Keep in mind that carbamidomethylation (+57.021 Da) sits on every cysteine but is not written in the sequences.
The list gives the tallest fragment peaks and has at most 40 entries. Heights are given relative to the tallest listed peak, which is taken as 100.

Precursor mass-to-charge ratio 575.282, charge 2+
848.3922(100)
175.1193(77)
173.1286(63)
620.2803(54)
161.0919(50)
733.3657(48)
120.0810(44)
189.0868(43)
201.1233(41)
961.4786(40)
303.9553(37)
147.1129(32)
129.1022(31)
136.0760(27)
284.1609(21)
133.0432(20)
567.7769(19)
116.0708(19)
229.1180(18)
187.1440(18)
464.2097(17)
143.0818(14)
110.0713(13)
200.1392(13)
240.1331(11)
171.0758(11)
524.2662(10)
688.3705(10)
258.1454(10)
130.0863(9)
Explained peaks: y1 = 175.12; y5 = 620.28; y6 = 733.37; y7 = 848.39; y8 = 961.48; b2 = 189.09; b2-18 = 171.08; b3-18 = 284.16; a2 = 161.09; LD-28 internal = 201.12; LD internal = 229.12
Match: STLDINEMAR
Estimated confidence: near certain, 99%
Next best: none in contention
Modifications: none
Formula: C46H80N14O18S
Explained intensity: 55%
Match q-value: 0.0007
Protein: Cytospin-A (Specc1l, Q2KN98)
Location: 1087-1096
Species: Mus musculus
Stretches of unproven order: S1-T2, N6-A9

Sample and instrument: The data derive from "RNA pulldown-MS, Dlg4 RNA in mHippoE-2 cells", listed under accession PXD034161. This one is from Mus musculus. The sample: strain: mHippoE-2; material: hippocampal cell line lysate; extract: RNA pulldown, streptavidin-agarose, biotin elution. The sample was digested using trypsin. The instrument used was Q Exactive HF.